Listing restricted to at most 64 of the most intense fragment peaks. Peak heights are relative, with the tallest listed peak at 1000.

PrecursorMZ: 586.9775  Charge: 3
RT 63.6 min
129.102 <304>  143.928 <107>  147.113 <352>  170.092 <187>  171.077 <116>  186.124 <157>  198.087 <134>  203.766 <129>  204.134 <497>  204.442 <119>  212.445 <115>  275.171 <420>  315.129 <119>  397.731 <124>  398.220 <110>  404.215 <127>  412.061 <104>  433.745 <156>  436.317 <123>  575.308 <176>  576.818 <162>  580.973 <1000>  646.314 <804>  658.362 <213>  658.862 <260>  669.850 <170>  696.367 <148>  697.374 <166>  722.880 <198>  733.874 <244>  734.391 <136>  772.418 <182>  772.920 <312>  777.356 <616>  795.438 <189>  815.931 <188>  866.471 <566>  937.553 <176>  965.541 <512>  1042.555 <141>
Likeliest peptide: QSVELRVAVMGANEAGK, probability 99%
Modified residues: none
Formula: C73H127N23O25S
Precursor mass error: +0.7 ppm
Explained intensity: 82%
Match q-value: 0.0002
From protein: GTP-binding protein 2-like (LOC113508880, A0A7E5X548)
Location: 346-362
Residues the ladder does not order: L5-V9, G11-N13
Peak identities: [(129.102, "y1-H2O"), (147.113, "y1"), (186.124, "y2-H2O"), (198.087, "b2-H2O"), (204.134, "y2"), (275.171, "y3"), (315.129, "internal ANE"), (397.731, "b7-H2O(2+)"), (398.220, "b7-NH3(2+)"), (404.215, "y4"), (433.745, "b8-NH3(2+)"), (576.818, "b11-H2O(2+)"), (580.973, "precursor-H2O(3+)"), (646.314, "y7"), (658.362, "y13(2+)"), (658.862, "y13(2+)+i"), (669.850, "b13-NH3(2+)"), (696.367, "b6-NH3"), (722.880, "y14(2+)"), (733.874, "b14-H2O(2+)"), (772.418, "y15(2+)"), (772.920, "y15(2+)+i"), (777.356, "y8"), (795.438, "b7-NH3"), (815.931, "y16(2+)"), (866.471, "b8-NH3"), (965.541, "b9-NH3")]

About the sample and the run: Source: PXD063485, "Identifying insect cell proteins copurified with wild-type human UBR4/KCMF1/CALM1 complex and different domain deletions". The analysed material came from Trichoplusia ni. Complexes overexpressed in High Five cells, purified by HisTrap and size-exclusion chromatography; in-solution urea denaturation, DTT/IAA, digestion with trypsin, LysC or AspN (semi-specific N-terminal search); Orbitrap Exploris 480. The protease here was trypsin. The measurements used Orbitrap Exploris 480 as the mass spectrometer and HCD for fragmentation.